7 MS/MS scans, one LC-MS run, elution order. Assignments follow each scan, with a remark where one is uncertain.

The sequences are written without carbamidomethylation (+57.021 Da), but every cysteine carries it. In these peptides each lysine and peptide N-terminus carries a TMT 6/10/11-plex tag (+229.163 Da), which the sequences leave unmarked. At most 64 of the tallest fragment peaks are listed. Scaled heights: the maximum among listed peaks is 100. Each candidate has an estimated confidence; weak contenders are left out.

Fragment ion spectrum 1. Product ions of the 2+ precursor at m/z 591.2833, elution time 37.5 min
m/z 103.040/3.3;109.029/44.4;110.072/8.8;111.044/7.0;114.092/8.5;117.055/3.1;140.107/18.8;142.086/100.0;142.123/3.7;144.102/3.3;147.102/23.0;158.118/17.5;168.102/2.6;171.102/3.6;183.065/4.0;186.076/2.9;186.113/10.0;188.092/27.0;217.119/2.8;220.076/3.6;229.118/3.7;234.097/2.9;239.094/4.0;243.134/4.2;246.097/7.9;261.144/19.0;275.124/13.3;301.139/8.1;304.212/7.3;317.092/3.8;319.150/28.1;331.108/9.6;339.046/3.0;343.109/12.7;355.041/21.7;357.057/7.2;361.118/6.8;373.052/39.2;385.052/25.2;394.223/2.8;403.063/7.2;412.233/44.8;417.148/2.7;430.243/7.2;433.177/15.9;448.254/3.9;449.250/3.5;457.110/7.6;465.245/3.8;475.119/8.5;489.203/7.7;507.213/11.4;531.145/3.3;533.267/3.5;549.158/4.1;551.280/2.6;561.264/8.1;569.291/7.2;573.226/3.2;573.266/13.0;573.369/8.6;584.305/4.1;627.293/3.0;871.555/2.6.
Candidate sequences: not identified

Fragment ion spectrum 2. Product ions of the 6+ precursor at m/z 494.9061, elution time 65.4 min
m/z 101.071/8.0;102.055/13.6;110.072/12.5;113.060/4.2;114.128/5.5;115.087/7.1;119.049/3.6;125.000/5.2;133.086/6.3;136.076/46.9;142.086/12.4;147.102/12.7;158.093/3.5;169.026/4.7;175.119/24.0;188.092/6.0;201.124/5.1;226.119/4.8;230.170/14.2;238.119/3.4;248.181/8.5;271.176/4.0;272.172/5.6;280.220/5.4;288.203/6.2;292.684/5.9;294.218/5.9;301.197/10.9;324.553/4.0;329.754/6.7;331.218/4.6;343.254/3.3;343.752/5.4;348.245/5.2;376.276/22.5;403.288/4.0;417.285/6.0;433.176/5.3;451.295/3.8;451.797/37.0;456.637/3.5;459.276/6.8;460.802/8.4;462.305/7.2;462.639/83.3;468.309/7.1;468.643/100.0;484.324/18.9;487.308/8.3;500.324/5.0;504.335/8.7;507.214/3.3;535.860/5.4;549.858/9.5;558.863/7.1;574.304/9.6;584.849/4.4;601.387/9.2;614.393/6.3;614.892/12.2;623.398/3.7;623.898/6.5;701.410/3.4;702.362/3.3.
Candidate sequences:
1) TQDQQEY(+79.97)YVTTPGAEVEDPQK [0.45]
2) TQDQQEYY(+79.97)VTTPGAEVEDPQK [0.20]
3) TQDQQEYYVTT(+79.97)PGAEVEDPQK [0.20]
4) TQDQQEYYVT(+79.97)TPGAEVEDPQK [0.05]
Peaks accounted for (first sequence): imm(Q) = 101.071, imm(E) = 102.055, imm(Y) = 136.076, whole tag = 230.170, y3-NH3++ = 292.684, y3++ = 301.197, b1 = 331.218, y1 = 376.276, b2 = 459.276, y2-NH3 = 487.308, y2 = 504.335, b3 = 574.304, y3 = 601.387, b4 = 702.362

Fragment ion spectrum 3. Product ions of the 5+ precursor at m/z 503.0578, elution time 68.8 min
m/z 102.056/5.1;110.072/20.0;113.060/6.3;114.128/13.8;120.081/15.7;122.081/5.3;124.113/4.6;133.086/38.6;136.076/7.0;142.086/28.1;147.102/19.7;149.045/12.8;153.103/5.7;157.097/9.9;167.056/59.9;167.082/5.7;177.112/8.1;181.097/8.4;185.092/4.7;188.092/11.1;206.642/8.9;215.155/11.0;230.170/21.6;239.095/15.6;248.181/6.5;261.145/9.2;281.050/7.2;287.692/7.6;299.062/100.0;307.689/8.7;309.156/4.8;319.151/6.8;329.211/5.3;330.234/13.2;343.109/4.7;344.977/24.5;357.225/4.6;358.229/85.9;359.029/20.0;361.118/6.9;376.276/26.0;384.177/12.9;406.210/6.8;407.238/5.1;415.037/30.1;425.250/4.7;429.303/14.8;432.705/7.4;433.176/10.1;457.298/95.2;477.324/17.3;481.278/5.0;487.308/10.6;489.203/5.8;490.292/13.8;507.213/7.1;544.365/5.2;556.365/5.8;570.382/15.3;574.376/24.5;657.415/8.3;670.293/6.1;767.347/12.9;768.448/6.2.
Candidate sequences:
1) QVLPSGASHFT(+79.97)PPQT(+79.97)PTK [0.55]
2) QVLPSGAS(+79.97)HFTPPQT(+79.97)PTK [0.25]
3) QVLPS(+79.97)GASHFTPPQT(+79.97)PTK [0.10]
Peaks accounted for (first sequence): imm(H) = 110.072, imm(F) = 120.081, whole tag = 230.170, y3++ = 287.692, y4-H3PO4++ = 329.211, a1 = 330.234, b1 = 358.229, y1 = 376.276, a2 = 429.303, b2 = 457.298, y2 = 477.324, y7-H3PO4++ = 490.292, y3-H2O = 556.365, b3 = 570.382, y3 = 574.376, y4-H3PO4 = 657.415

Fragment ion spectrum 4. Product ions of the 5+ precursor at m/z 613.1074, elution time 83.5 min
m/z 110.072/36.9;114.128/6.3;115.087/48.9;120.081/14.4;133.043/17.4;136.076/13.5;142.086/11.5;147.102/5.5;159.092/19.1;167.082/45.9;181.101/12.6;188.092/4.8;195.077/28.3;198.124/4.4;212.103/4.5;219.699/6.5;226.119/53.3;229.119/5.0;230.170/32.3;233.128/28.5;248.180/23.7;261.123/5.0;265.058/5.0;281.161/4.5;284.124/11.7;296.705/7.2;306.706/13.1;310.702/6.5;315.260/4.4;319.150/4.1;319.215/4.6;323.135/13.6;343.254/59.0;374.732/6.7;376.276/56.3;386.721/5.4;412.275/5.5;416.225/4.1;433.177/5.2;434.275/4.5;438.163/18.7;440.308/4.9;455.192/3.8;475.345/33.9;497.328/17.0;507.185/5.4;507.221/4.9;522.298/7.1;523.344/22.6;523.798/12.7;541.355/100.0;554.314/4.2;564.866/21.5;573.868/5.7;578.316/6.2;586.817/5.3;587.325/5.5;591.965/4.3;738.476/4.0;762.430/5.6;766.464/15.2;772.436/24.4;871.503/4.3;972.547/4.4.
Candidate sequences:
1) LPTPQPYPS(+79.97)PQDCVEATVCHVK [0.80]
2) LPTPQPY(+79.97)PSPQDCVEATVCHVK [0.15]
Peaks accounted for (first sequence): imm(H) = 110.072, imm(C(cam)) = 133.043, imm(Y) = 136.076, int PQ-CO = 198.124, int PQ = 226.119, int VE = 229.119, whole tag = 230.170, int PY-CO = 233.128, int PY = 261.123, int PS(+79.97) = 265.058, y3++ = 306.706, a1 = 315.260, b1 = 343.254, y1 = 376.276, y4++ = 386.721, b2 = 440.308, y2 = 475.345, y7++ = 522.298, b3-H2O = 523.344, b3 = 541.355, y8++ = 586.817, a5 = 738.476, b5 = 766.464, y4 = 772.436, y5 = 871.503, y6 = 972.547

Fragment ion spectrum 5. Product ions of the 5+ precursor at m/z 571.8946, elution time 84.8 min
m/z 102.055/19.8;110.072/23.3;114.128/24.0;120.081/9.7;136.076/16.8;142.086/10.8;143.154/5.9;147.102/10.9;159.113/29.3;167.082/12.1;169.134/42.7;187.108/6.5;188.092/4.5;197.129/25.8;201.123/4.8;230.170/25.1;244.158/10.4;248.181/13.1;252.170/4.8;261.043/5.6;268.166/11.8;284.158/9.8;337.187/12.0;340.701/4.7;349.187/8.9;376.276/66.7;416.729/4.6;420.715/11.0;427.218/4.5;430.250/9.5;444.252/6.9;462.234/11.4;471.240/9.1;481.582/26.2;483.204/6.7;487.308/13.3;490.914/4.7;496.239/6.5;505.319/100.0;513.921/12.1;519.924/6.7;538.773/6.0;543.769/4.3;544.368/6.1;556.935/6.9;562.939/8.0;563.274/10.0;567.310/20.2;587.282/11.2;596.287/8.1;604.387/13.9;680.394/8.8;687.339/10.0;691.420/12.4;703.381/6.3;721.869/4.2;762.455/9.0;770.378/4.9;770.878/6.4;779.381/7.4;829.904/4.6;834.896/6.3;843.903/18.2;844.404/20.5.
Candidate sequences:
1) AEHICT(+79.97)YSLSPSELPVASVEK [0.50]
2) AEHICTYSLS(+79.97)PSELPVASVEK [0.35]
3) AEHICTYS(+79.97)LSPSELPVASVEK [0.15]
Peaks accounted for (first sequence): imm(E) = 102.055, imm(H) = 110.072, imm(Y) = 136.076, int SV-CO = 159.113, int PV-CO = 169.134, int SV = 187.108, int PV = 197.129, int SL = 201.123, whole tag = 230.170, y2-H2O++ = 244.158, int PVA = 268.166, b3++ = 284.158, b4++ = 340.701, y1 = 376.276, b5++ = 420.715, int PSEL = 427.218, b2 = 430.250, b6-H3PO4++ = 462.234, y2-H2O = 487.308, y2 = 505.319, b7-H3PO4++ = 543.769, b3 = 567.310, b8-H3PO4++ = 587.282, y3 = 604.387, b4 = 680.394, b10-H3PO4++ = 687.339, y4 = 691.420, y5 = 762.455, b12-H3PO4++ = 779.381, b13-H3PO4++ = 843.903, b13-H3PO4++ M+1 = 844.404

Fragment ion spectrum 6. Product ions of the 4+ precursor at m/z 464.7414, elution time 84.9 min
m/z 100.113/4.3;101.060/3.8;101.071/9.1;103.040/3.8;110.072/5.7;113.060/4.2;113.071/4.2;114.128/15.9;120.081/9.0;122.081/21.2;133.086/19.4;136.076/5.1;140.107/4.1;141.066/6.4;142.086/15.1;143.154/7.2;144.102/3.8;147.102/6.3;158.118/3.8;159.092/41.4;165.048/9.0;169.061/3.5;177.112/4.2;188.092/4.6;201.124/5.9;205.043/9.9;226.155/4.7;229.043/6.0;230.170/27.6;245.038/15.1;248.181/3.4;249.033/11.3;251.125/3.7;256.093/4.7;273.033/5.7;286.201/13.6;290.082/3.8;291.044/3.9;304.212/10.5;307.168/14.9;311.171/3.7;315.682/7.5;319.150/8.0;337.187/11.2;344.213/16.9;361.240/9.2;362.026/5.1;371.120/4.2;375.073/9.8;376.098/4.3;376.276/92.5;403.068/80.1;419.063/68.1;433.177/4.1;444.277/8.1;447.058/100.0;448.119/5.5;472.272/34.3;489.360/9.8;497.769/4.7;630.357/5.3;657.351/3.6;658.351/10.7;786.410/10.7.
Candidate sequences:
1) NQWQLS(+79.97)ADDLK [0.99]
Matched intensity: 30%
Peaks accounted for: imm(Q) = 101.071, imm(W) = 159.092, whole tag = 230.170, b1 = 344.213, y1 = 376.276, a2 = 444.277, b2 = 472.272, y2 = 489.360, a3 = 630.357, b3 = 658.351, b4 = 786.410

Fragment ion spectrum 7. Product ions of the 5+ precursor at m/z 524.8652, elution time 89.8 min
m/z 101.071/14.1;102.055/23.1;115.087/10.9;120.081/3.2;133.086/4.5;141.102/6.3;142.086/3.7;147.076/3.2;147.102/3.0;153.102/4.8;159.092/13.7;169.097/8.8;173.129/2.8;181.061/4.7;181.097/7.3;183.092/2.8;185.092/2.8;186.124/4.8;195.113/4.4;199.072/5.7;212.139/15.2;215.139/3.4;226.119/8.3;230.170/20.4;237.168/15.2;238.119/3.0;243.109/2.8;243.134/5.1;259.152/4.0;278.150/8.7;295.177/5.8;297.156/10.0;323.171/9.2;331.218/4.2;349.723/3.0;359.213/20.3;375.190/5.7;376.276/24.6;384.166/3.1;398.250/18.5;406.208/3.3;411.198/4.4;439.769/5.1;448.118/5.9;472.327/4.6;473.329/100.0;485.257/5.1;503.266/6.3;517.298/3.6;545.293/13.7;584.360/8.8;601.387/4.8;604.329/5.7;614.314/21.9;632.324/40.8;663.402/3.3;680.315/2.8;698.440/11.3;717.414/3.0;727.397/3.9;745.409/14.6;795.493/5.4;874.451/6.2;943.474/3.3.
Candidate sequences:
1) EWSLESSPAQNWT(+79.97)PPQPK [0.65]
2) EWSLESS(+79.97)PAQNWTPPQPK [0.30]
3) EWSLES(+79.97)SPAQNWTPPQPK [0.05]
Peaks accounted for (first sequence): imm(Q) = 101.071, imm(E) = 102.055, int PA-CO = 141.102, imm(W) = 159.092, int PA = 169.097, int SP = 185.092, int PP = 195.113, int LE-CO = 215.139, int PQ = 226.119, whole tag = 230.170, y2++ = 237.168, int QN = 243.109, int LE = 243.134, int PAQ = 297.156, int PPQ = 323.171, a1 = 331.218, y4++ = 349.723, b1 = 359.213, y1 = 376.276, y5++ = 398.250, int PAQN = 411.198, y6-H3PO4++ = 439.769, y2 = 473.329, a2 = 517.298, b2 = 545.293, y3-NH3 = 584.360, y3 = 601.387, a3 = 604.329, b3-H2O = 614.314, b3 = 632.324, y4 = 698.440, a4 = 717.414, b4-H2O = 727.397, b4 = 745.409, y5 = 795.493, b5 = 874.451, b6-H2O = 943.474

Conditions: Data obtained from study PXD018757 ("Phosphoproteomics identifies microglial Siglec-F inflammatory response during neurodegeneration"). The analysed material came from Mus musculus. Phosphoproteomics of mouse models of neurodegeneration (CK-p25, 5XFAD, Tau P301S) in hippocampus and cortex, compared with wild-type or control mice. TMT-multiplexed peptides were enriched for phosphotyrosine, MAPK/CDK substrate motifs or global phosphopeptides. Experimental condition: method: TMT labelled, phosphopeptide enrichment, LC-MS/MS. The proteins were cleaved with trypsin. MS/MS fragmentation: HCD.